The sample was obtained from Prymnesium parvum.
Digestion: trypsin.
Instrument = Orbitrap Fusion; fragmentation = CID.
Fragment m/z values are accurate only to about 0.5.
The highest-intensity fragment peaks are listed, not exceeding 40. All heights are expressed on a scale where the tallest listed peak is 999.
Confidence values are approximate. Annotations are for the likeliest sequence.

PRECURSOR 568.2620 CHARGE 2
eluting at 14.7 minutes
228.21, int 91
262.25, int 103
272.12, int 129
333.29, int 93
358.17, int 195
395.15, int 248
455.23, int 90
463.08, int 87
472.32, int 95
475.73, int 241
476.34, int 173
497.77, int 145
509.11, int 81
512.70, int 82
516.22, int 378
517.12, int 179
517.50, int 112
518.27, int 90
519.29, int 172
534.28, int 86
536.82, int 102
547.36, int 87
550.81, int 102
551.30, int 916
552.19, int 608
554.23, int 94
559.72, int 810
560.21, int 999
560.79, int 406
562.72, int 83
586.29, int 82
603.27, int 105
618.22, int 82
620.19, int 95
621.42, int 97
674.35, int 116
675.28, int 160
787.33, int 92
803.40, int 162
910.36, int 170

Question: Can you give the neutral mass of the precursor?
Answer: Taking the proton mass 1.00728 off the m/z and then multiplying by 2 gives 1134.509 Da.

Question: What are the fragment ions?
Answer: 272.12 is y2 +PR, 516.22 is y4 +PM[Oxidation], 674.35 is y6 +GT, 519.29 is b5, 620.19 is b6 +T, 603.27 is b6-NH3, 560.21 is p-NH3 2+

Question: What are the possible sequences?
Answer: VSM[Oxidation]QGTPM[Oxidation]PR (prob. 0.99)